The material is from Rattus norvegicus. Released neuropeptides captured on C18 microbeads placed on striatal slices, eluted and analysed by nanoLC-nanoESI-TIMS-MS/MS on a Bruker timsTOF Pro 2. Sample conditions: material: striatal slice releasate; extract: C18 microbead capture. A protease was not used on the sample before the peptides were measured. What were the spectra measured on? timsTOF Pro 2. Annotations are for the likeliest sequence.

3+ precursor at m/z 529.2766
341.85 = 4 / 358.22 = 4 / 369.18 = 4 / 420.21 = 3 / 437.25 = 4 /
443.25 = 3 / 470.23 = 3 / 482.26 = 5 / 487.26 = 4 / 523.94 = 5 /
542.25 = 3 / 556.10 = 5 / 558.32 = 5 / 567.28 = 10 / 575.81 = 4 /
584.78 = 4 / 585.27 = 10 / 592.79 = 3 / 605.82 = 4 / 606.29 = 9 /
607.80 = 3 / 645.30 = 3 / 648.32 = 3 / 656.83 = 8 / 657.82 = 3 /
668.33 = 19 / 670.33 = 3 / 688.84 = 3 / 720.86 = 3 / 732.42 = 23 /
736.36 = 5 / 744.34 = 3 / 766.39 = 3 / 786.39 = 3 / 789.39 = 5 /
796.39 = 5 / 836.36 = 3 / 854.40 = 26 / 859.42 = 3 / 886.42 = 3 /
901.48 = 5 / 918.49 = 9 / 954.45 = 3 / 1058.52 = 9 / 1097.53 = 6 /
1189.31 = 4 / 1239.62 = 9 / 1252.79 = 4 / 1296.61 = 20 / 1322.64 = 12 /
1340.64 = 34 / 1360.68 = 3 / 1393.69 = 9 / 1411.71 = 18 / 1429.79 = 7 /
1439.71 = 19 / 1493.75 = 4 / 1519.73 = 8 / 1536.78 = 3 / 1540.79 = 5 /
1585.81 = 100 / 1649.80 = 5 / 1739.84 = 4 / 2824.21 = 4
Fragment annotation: 732.42 [y7]; 918.49 [y9 +AD]; 369.18 [b3 +RPD]; 482.26 [b4 +I]; 668.33 [b6 +AD]; 854.40 [b8 +AD]; 1097.53 [b10 +SR]; 584.78 [b11++ +A]; 1239.62 [b12 +A]; 1340.64 [b13 +T]; 1439.71 [b14 +V]; 358.22 [y7-NH3++]; 901.48 [y9-NH3]; 657.82 [y13-H2O++]; 1411.71 [y14-H2O]; 836.36 [b8-H2O]; 1322.64 [b13-H2O]; 1585.81 [precursor]
First choice: RPDIADADSRAATVK - 99%
Modifications: none | Calculated monoisotopic mass: 1584.8220 Da | Precursor error: -8.8 ppm | Explained intensity: 57% | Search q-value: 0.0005 | Precursor neutral mass: 1584.808 Da | Order not shown by the fragments: R1-D3, A5-D6, A7-D8, S9-R10